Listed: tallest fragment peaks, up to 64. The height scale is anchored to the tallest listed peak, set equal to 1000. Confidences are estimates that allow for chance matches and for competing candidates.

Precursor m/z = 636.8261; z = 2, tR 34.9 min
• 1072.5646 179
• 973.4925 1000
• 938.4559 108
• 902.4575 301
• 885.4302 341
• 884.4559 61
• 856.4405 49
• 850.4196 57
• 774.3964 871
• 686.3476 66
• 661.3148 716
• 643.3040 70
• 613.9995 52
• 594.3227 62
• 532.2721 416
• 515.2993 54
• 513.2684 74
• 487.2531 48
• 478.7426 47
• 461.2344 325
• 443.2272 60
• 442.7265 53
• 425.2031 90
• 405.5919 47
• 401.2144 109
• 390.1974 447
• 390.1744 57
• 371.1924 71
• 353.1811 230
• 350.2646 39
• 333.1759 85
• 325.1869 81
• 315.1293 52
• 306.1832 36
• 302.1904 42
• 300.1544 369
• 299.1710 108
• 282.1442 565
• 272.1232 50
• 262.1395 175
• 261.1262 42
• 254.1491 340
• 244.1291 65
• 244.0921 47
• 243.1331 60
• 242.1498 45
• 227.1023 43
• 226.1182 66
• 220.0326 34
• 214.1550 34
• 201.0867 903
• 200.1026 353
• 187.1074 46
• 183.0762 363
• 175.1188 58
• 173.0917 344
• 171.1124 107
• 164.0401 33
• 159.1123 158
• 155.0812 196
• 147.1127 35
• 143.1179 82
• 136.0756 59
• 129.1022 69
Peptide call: EAVAQLEAAGADK
Posterior probability: 99%
Modifications: none; Error: +1.5 ppm; Matched intensity: 81%; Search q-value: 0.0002; From protein: Uncharacterized protein (THSYN_14795, A0A2K8U936); Measured neutral mass: 1271.638 Da
Interpreted peaks: {"y1-18": 129.1022, "AV-28 internal": 143.1179, "y1": 147.1127, "AV internal": 171.1124, "a2": 173.0917, "b2-18": 183.0762, "AQ internal": 200.1026, "b2": 201.0867, "QL-28 internal": 214.1550, "QL internal": 242.1498, "LE internal": 243.1331, "GAD internal": 244.0921, "y2-18": 244.1291, "y2": 262.1395, "EAA internal": 272.1232, "b3-18": 282.1442, "VAQ internal": 299.1710, "b3": 300.1544, "AGAD internal": 315.1293, "y3": 333.1759, "b4-18": 353.1811, "b4": 371.1924, "y4": 390.1974, "y9-18^2": 442.7265, "y5-18": 443.2272, "y5": 461.2344, "y10-17^2": 478.7426, "y10^2": 487.2531, "y6": 532.2721, "b6-18": 594.3227, "y7-18": 643.3040, "y7": 661.3148, "y8": 774.3964, "y9-17": 885.4302, "y9": 902.4575, "y10": 973.4925, "y11": 1072.5646}

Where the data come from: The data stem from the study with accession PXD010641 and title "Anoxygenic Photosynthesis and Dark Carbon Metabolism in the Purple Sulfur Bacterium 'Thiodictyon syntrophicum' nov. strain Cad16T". Source species: Candidatus Thiodictyon syntrophicum str. Cad16. Sample conditions: strain: Cad16T; genome: GCA_002813775.1; material: cells from in situ dialysis bag culture; medium: autotrophic Pfennig's medium II; setting: Lake Cadagno chemocline, in situ. Proteins were digested with trypsin. Precursors were fragmented using HCD; instrument: Q Exactive.